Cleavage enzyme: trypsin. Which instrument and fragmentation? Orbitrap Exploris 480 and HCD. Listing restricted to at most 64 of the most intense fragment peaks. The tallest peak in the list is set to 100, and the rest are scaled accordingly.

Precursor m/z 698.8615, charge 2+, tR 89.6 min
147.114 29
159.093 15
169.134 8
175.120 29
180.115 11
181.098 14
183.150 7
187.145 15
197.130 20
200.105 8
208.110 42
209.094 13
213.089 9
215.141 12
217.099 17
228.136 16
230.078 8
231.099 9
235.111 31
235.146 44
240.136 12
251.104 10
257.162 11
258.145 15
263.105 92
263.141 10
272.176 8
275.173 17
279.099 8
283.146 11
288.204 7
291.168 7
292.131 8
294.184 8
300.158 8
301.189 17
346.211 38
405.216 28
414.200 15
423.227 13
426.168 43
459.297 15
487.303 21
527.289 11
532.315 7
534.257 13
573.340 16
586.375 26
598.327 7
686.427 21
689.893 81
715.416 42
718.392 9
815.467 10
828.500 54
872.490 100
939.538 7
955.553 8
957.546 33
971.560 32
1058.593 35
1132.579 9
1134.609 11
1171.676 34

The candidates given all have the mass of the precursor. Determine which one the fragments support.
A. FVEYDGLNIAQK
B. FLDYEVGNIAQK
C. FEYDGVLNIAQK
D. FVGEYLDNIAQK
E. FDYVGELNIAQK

(E)
The b and y ion matches total 6 for A, 5 for B, 7 for C, 5 for D and 11 for E.

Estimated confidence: 99%
Matched peaks: 147.114 (y1 +K) | 275.173 (y2 +Q) | 346.211 (y3 +A) | 459.297 (y4 +I) | 573.340 (y5 +N) | 686.427 (y6 +L) | 815.467 (y7 +E) | 872.490 (y8 +G) | 971.560 (y9 +V) | 263.105 (b2 +FD) | 426.168 (b3 +Y) | 257.162 (y2-18) | 258.145 (y2-17) | 235.111 (a2) | 300.158 (internal GEL) | 414.200 (internal GELN)